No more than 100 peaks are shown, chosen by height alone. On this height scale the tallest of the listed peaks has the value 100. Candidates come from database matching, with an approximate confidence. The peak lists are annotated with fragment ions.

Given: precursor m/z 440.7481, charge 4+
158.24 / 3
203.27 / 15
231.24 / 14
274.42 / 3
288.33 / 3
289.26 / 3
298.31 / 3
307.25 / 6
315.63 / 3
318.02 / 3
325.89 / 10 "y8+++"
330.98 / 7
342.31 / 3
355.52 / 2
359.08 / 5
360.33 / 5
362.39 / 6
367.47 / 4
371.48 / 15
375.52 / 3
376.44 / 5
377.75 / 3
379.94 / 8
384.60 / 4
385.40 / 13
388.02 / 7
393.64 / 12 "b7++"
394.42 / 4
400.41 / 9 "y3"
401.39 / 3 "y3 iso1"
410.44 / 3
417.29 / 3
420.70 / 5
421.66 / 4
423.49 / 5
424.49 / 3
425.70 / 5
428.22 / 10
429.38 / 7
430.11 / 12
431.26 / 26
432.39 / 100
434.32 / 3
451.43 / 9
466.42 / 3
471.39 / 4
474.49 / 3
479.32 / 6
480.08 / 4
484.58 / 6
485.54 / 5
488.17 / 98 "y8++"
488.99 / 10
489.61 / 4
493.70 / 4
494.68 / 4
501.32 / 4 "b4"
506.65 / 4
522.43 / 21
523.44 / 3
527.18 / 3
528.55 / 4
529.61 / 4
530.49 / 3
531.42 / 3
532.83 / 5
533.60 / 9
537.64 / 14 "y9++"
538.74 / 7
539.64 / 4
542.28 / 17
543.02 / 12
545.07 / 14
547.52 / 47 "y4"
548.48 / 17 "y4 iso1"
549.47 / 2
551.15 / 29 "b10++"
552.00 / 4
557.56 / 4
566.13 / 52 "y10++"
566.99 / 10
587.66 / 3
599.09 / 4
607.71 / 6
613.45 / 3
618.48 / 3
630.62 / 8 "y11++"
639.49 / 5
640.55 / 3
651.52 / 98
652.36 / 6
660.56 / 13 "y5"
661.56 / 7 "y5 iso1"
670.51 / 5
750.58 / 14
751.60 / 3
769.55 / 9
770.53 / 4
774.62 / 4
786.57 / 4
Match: KKDEEGVVTNLFRPK
Assignment confidence: 99%
Chemical formula: C78H130N22O24
Theoretical neutral mass: 1758.9628 Da
Share of listed intensity explained: 31%
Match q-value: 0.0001
Source protein: Ferredoxin--NADP reductase, chloroplastic (SELMODRAFT_272335, D8TDR8)
Taxon: Selaginella moellendorffii
Neutral mass: 1758.963 Da

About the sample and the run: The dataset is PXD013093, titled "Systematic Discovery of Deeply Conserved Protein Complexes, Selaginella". Organism: Selaginella moellendorffii. The sample: run type: fraction series; material: green tissue; extract: native protein extract, size exclusion chromatography; fraction: SEC fraction 26. Proteolytic enzyme: trypsin. The instrument in this experiment was Orbitrap Fusion Lumos. Expect fragment mass errors of up to 0.5 m/z.